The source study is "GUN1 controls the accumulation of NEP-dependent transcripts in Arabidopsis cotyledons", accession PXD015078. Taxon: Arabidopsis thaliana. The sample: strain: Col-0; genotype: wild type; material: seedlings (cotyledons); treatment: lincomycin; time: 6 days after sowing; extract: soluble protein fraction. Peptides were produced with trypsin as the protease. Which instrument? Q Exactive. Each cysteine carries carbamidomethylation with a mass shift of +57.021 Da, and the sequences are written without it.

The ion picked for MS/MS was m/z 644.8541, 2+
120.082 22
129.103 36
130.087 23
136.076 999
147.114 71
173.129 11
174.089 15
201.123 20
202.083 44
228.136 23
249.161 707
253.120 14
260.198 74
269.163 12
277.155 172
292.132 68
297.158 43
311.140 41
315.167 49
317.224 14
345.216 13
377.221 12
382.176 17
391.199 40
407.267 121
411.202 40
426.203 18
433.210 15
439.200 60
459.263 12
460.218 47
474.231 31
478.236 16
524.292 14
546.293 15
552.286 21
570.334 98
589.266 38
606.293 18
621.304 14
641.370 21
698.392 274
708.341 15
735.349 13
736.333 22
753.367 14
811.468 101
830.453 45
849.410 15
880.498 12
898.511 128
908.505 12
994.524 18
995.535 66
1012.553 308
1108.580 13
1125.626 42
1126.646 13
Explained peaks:
120.082: imm. F
129.103: y1-H2O
130.087: y1-NH3
136.076: imm. Y
147.114: y1
173.129: int. SL-CO
174.089: int. NS-CO
201.123: int. SL
202.083: int. NS
228.136: int. LN
249.161: a2
260.198: y2
277.155: b2
292.132: int. GAY
297.158: int. LNS-H2O
311.140: int. YF
315.167: int. LNS
382.176: int. AYF
391.199: b3
407.267: y3
439.200: int. GAYF
460.218: b4-H2O
478.236: b4
570.334: y4
641.370: y5
698.392: y6
811.468: y7
880.498: y8-H2O
898.511: y8
995.535: y9-NH3
1012.553: y9
1125.626: y10
Candidate: YLNSLGAYFIK [firm]
Modifications: none | Molecular formula: C63H93N13O16 | Monoisotopic mass: 1287.6863 Da | Intensity explained: 89% | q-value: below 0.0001 | Order not fixed by the main ion series: none